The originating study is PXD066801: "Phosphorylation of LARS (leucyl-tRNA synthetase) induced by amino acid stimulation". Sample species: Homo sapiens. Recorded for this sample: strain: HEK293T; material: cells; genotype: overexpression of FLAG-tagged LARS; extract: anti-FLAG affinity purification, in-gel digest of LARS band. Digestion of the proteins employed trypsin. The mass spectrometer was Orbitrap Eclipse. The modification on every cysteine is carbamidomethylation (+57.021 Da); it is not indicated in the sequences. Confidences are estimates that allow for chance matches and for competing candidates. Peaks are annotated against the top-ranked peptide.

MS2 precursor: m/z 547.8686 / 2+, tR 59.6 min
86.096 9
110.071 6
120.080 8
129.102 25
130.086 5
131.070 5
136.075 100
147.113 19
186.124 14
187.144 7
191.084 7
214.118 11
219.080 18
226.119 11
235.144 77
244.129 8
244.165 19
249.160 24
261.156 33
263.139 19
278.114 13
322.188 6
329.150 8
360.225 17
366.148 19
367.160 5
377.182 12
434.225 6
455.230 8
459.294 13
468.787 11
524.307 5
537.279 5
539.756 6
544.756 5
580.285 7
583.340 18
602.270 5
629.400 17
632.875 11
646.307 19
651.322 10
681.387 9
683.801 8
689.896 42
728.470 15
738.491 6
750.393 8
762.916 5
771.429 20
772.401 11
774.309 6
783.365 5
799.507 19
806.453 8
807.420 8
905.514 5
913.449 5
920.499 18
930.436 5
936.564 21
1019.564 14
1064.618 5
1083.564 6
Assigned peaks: 86.096 (imm(L/I)), 129.102 (y_1-H2O), 130.086 (y_1-NH3), 147.113 (y_1), 226.119 (b_2-NH3), 244.165 (y_2), 738.491 (b_7)
Proposed sequence: KNAIVVLIPK - 90%
Chemical formula: C52H95N13O12 | Precursor mass error: +0.3 ppm | Share of listed intensity explained: 10% | Order taken from the database: K1-L7
Probably co-isolated: YIYDSAFHPDTGEK [z=3] - 434.225 (y_4), 646.307 (y_6), 783.365 (y_7), 930.436 (y_8)